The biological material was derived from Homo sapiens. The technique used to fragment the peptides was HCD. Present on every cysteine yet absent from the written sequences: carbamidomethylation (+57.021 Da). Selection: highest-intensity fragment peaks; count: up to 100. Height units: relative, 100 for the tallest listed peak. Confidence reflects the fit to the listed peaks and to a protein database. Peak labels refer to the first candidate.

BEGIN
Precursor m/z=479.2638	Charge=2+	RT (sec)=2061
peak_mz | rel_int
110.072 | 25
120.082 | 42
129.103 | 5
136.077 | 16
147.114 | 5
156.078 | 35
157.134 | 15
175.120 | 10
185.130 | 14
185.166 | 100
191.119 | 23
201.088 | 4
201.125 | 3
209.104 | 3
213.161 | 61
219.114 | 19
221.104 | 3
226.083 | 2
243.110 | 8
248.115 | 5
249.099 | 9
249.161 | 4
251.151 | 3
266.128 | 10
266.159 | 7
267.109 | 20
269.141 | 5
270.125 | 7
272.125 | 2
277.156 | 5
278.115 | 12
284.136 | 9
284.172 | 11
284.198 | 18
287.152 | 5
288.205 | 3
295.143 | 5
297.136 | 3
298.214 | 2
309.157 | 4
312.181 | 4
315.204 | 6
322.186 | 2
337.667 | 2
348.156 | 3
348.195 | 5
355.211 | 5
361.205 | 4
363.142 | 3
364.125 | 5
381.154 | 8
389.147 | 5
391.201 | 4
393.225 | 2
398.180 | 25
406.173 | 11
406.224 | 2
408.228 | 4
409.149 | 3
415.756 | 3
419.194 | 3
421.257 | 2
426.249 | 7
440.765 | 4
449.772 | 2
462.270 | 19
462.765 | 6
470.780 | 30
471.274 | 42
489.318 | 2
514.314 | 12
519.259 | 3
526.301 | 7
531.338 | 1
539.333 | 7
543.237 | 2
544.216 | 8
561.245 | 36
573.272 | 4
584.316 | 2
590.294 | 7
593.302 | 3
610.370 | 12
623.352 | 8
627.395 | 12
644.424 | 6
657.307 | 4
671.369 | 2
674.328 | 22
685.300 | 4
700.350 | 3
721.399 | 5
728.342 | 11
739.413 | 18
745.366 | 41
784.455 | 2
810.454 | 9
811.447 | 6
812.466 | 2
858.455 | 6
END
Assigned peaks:
110.072 Imm-H
136.077 Imm-Y
156.078 y1
157.134 internal-LA-CO
185.130 internal-LA
185.166 a2
213.161 b2
243.110 internal-NQ
249.161 internal-LY-CO
266.128 y2-H2O
267.109 y2-NH3
277.156 internal-LY
278.115 internal-YN
284.136 y2
284.198 b3
298.214 internal-LAL
337.667 y5++
348.195 internal-ALY
381.154 y3-NH3
391.201 internal-LYN
398.180 y3
406.173 internal-YNQ
519.259 internal-LYNQ
543.237 y4-H2O
544.216 y4-NH3
561.245 y4
657.307 y5-NH3
674.328 y5
728.342 y6-NH3
745.366 y6
858.455 y7
Possible identities:
  VLALYNQH [0.99]
Modifications: none | Calculated mass: 956.5080 Da | Intensity explained: 53% | Cleavages seen: 7 of 7 | Protein match: Transforming growth factor beta-1 proprotein (TGFB1, P01137) | Position in protein: 339-346 | Organism: Homo sapiens | Measured neutral mass: 956.513 Da | Order not shown by the fragments: none